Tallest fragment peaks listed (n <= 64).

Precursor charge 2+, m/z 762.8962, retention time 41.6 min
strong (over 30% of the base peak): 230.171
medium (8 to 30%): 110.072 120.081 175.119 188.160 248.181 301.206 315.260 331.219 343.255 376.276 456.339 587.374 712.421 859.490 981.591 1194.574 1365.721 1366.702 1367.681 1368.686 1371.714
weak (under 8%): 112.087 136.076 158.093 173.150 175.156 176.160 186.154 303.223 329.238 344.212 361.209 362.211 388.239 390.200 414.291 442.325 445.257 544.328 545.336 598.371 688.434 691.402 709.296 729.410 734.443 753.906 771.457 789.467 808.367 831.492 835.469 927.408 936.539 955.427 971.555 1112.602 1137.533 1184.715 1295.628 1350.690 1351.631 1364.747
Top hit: (tmt)-TGPLNFVTC(cam)MR [99%]
Modified residues: a TMT 6/10/11-plex tag on the N-terminus and carbamidomethylation on C9
Molecular formula: C63[13C]4H110N17[15N]O18S2
Calculated monoisotopic mass: 1523.7791 Da
Share of listed intensity explained: 35%
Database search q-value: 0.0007
Organism: Homo sapiens
Measured neutral mass: 1523.778 Da
Residues the ladder does not order: P3-L4, V7-M10
Fragment annotation: imm. R-NH3 (112.087); imm. F (120.081); y1-NH3 (158.093); y1 (175.119); cleaved tag (230.171); a1 (303.223); b1 (331.219); b2 (388.239); b4 (598.371); b5 (712.421); a6 (831.492); b6 (859.490); y7 (927.408); y10 (1194.574); b10 (1350.690)

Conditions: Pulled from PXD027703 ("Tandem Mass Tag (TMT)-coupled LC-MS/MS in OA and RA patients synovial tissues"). The biological source of the sample is Homo sapiens. Sample conditions: run type: fraction series; material: synovial tissue; mixed groups: rheumatoid arthritis pools and osteoarthritis pools; extract: high pH reversed-phase peptide fraction. Proteins were proteolysed with trypsin. The measurements used Q Exactive as the mass spectrometer and HCD for fragmentation.